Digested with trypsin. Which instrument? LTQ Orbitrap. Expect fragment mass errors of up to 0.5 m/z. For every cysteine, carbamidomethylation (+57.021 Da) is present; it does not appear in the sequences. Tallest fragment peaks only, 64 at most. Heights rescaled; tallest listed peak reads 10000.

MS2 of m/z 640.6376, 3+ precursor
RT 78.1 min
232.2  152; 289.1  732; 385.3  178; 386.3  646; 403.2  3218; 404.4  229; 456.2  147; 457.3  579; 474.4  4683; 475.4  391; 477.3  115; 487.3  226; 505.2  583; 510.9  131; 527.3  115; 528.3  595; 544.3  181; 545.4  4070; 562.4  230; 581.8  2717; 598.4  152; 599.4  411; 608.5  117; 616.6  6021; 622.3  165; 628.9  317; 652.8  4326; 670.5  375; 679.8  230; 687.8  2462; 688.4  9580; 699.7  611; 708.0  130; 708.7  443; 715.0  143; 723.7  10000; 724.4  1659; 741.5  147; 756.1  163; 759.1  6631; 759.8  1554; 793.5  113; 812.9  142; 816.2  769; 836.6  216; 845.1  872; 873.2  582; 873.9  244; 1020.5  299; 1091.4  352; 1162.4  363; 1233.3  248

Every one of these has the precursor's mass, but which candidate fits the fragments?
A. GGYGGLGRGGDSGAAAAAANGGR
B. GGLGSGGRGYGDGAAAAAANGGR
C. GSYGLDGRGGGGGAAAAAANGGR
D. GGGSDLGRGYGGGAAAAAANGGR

Chosen: A (GGYGGLGRGGDSGAAAAAANGGR). Totals of matched b and y ions: 25 for A, 19 for B, 18 for C and 20 for D.

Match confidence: 0.99
Ions assigned: [(386.3, "y4-NH3"), (403.2, "y4"), (404.4, "y4 isotope"), (457.3, "y5-NH3"), (474.4, "y5"), (475.4, "y5 isotope"), (505.2, "b6"), (528.3, "y6-NH3"), (545.4, "y6"), (562.4, "b7"), (581.8, "b14^2+"), (599.4, "y7-NH3"), (616.6, "y7"), (652.8, "b16^2+"), (670.5, "y8-NH3"), (688.4, "b17^2+"), (699.7, "y17-H2O^2+"), (708.7, "y17^2+"), (723.7, "b18^2+"), (759.1, "b19^2+"), (845.1, "b21^2+")]